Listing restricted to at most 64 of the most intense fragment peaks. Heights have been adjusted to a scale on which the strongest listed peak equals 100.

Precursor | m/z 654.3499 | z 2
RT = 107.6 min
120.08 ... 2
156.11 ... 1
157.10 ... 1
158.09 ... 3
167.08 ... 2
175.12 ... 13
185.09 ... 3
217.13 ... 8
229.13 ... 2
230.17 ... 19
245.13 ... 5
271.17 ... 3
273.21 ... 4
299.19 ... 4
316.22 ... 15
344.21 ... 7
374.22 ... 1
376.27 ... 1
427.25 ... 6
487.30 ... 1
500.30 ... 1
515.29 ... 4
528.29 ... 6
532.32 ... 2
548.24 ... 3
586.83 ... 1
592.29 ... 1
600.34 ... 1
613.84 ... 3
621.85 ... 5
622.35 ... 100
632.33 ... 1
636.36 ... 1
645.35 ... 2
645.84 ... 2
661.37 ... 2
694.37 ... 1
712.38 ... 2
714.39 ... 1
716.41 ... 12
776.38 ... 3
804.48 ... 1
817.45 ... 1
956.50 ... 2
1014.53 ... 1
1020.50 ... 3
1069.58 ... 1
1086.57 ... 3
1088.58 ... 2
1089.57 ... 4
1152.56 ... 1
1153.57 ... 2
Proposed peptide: [+229.1629]-NM[+15.9949]TPSPFLR (high, 99%)
Molecular formula: C55[13C]4H95N14[15N]O16S | Mass error: -4.1 ppm | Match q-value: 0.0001 | Order not shown by the fragments: P4-S5, P6-F7
Interpreted peaks:
| m/z | ion |
|---|---|
| 120.08 | imm F |
| 158.09 | y1-NH3 |
| 175.12 | y1 |
| 230.17 | tag ion |
| 271.17 | y2-NH3 |
| 316.22 | a1 |
| 344.21 | b1 |
| 427.25 | b2-CH4SO |
| 515.29 | y4-NH3 |
| 528.29 | b3-CH4SO |
| 532.32 | y4 |
| 592.29 | b3 |
| 622.35 | p-CH4SO++ |
| 645.35 | p-H2O++ |
| 645.84 | p-NH3++ |
| 712.38 | b5-CH4SO |
| 716.41 | y6 |
| 776.38 | b5 |
| 817.45 | y7 |
| 956.50 | b7-CH4SO |
| 1020.50 | b7 |
| 1069.58 | b8-CH4SO |

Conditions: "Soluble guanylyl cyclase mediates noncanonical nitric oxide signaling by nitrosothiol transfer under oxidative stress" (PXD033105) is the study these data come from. Species listed for the study: Mus musculus and Rattus norvegicus. Proteolytic enzyme: trypsin. Spectra from Q Exactive HF.